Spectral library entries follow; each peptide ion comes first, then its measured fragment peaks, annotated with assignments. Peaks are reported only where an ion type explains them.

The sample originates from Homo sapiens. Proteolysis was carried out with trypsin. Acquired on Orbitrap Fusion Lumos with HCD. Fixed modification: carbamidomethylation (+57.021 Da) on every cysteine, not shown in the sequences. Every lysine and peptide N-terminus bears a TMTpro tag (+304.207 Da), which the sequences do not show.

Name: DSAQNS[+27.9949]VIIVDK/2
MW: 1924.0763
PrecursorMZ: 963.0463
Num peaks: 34
305.21 192 cleaved tag
420.24 483 b_1
451.32 984 y_1
507.27 176 b_2
550.32 79 a_3
566.35 562 y_2
578.31 331 b_3
665.42 490 y_3
678.37 71 a_4
706.37 319 b_4
778.50 588 y_4
792.42 45 a_5
820.41 244 b_5
891.58 335 y_5
935.44 231 b_6
954.04 121 p-H2O 2+
954.53 284 p-NH3 2+
990.65 58 y_6
1006.51 187 a_7
1034.51 577 b_7
1105.68 86 y_7
1119.60 68 a_8
1130.57 59 b_8-NH3
1147.59 999 b_8
1219.72 165 y_8
1243.65 48 b_9-NH3
1260.68 753 b_9
1330.75 54 y_9-NH3
1347.78 108 y_9
1359.74 384 b_10
1418.82 71 y_10
1457.74 50 b_11-NH3
1474.77 554 b_11
1505.85 152 y_11
Posterior probability: 90%

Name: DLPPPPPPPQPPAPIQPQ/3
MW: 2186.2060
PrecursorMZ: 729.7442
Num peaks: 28
147.08 268 y_1
226.12 26 y_2-H2O
227.10 78 y_2-NH3
244.13 999 y_2
266.15 205 internal PPA
323.17 48 internal PPQ
339.20 137 internal PIQ
354.18 41 y_3-H2O
355.16 25 y_3-NH3
363.20 31 internal PPAP
420.22 120 internal PPPQ
420.24 75 b_1
476.29 90 internal PPAPI
507.29 20 internal PAPIQ
517.28 113 internal PPPPQ
533.33 481 b_2
588.31 43 internal PPQPPA
604.34 262 internal PPAPIQ
614.33 178 internal PPPPPQ
630.38 111 b_3
727.43 69 b_4
796.49 44 a_5
824.48 61 b_5
847.47 65 y_8
893.54 25 a_6
921.53 45 b_6
1340.75 32 b_10
1341.75 41 b_10 13C
Posterior probability: 99%

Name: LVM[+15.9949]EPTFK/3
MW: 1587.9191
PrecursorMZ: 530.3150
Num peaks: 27
120.08 180 Imm-F
171.11 192 internal PT-CO
181.10 75 internal PT-H2O
199.11 122 internal PT
249.09 24 internal M[+15.9949]E-CO
259.07 55 internal M[+15.9949]E-H2O
277.09 85 internal M[+15.9949]E
299.70 38 y_2 2+
305.21 117 cleaved tag
376.15 22 internal VM[+15.9949]E
390.30 127 a_1
398.75 110 y_4 2+
418.30 568 b_1
451.32 801 y_1
489.37 90 a_2
517.37 999 b_2
598.39 651 y_2
600.40 193 b_3-CH4SO
664.40 303 b_3
681.43 56 y_3-H2O
699.44 327 y_3
729.45 251 b_4-CH4SO
765.45 93 a_4
778.48 89 y_4-H2O
793.45 399 b_4
796.49 235 y_4
907.52 22 y_5-H2O
Posterior probability: 99%

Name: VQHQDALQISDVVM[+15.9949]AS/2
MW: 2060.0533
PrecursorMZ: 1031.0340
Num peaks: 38
260.12 53 y_3-CH4SO
302.13 63 internal SDV
305.21 42 cleaved tag
306.11 64 y_3-H2O
314.17 44 internal DVV
318.15 48 internal VM[+15.9949]A
324.12 182 y_3
401.20 51 internal SDVV
404.28 98 b_1
423.19 57 y_4
444.21 61 internal QISD
532.34 154 b_2
603.83 53 b_8-H2O 2+
612.84 844 b_8 2+
613.34 999 b_8 2+ 13C
641.41 52 a_3
669.38 148 b_9 2+
669.40 111 b_3
703.89 62 b_10-H2O 2+
704.39 99 b_10-H2O 2+ 13C
712.89 71 b_10 2+
713.39 123 b_10 2+ 13C
761.40 153 b_11-H2O 2+
761.90 315 b_11-NH3 2+
770.41 702 b_11 2+
797.46 128 b_4
819.94 148 b_12 2+
912.48 202 b_5
983.52 180 b_6
1068.61 48 a_7
1069.62 51 a_7 13C
1096.61 301 b_7
1224.66 221 b_8
1225.67 276 b_8 13C
1337.75 101 b_9
1338.75 145 b_9 13C
1539.81 108 b_11
1540.81 190 b_11 13C
Posterior probability: 99%

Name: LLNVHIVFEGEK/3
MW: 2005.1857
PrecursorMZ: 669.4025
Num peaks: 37
110.07 592 Imm-H
120.08 15 Imm-F
185.16 14 internal IV-CO
213.16 16 internal IV
223.16 25 internal HI-CO
251.15 27 internal HI
305.21 36 cleaved tag
350.22 22 internal VHI
390.30 13 a_1
418.30 58 b_1
432.77 13 b_5-NH3 2+
441.28 941 b_5 2+
451.32 142 y_1
497.82 314 b_6 2+
531.38 46 b_2
547.36 115 b_7 2+
580.36 54 y_2
617.43 18 a_3
620.89 23 b_8 2+
631.86 15 y_8 2+
637.38 284 y_3
645.43 418 b_3
685.41 19 b_9 2+
716.50 109 a_4
744.49 999 b_4
748.42 39 y_4-H2O
766.43 183 y_4
778.44 12 b_11 2+
853.56 26 a_5
881.55 79 b_5
913.50 362 y_5
994.55 17 y_6-H2O
994.64 20 b_6
1012.56 358 y_6
1093.70 14 b_7
1125.65 101 y_7
1262.70 24 y_8
Posterior probability: 99%

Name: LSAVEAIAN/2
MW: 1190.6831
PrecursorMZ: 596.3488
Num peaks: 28
157.13 56 internal AI-CO
173.09 16 internal EA-CO
183.08 10 internal EA-H2O
185.13 48 internal AI
187.07 132 y_2-NH3
201.09 29 internal EA
204.10 182 y_2
229.12 68 internal VE
300.16 25 y_3-NH3
305.21 27 cleaved tag
314.17 10 internal EAI
390.30 19 a_1
418.30 114 b_1
487.32 25 b_2-H2O
505.33 85 b_2
548.37 30 a_3
558.36 49 b_3-H2O
576.37 700 b_3
647.44 32 a_4
657.42 12 b_4-H2O
675.44 621 b_4
776.48 24 a_5
804.48 690 b_5
847.52 50 a_6
857.50 24 b_6-H2O
875.52 999 b_6
960.61 20 a_7
988.60 48 b_7
Posterior probability: 99%